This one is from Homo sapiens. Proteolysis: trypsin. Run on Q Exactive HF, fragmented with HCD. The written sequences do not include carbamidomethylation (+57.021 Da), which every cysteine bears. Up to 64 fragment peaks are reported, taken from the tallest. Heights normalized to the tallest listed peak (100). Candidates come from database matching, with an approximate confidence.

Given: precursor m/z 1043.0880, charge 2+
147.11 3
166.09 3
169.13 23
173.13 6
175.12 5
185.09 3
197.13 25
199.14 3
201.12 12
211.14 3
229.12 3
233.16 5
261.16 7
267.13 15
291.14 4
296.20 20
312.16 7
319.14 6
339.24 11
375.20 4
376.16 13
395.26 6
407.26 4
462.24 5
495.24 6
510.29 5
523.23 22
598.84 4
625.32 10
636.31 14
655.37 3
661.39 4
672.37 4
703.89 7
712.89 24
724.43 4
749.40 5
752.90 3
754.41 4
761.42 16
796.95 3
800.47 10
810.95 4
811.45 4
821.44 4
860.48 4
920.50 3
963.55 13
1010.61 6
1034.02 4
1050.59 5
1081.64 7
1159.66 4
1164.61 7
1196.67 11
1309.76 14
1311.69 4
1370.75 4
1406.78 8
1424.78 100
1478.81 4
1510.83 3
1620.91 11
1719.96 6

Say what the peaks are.
166.09 y1, 267.13 y2, 661.39 y6, 261.16 b2, 375.20 b3, 462.24 b4, 672.37 b6, 800.47 b7, 1010.61 b9, 1081.64 b10, 1196.67 b11, 598.84 b11²⁺, 1309.76 b12, 1424.78 b13, 712.89 b13²⁺, 761.42 b14²⁺, 1620.91 b15, 810.95 b15²⁺, 1719.96 b16, 860.48 b16²⁺, 1406.78 b13-H2O, 703.89 b13-H2O²⁺, 752.90 b14-NH3²⁺, 233.16 a2, 169.13 internal-PV-CO, 173.13 internal-VT-CO, 185.09 internal-SP, 197.13 internal-PV, 199.14 internal-VV, 201.12 internal-VT, 211.14 internal-PL, 229.12 internal-DL, 296.20 internal-PVV, 312.16 internal-DPV, 339.24 internal-PLK, 395.26 internal-PVVV, 510.29 internal-PLADL, 625.32 internal-PLADLD, 811.45 b15²⁺ M+1

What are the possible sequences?
LFNSPLKPLADLDPVVVTF
Conf.: 99%

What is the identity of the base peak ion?
The identity of the m/z 1424.78 peak is b13: the first 13 residues (LFNSPLKPLADLD), charge 1+.

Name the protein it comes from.
Cyclin-dependent kinase 8 (CDK8, P49336), residues 179 to 197 (shared; other genes: 1).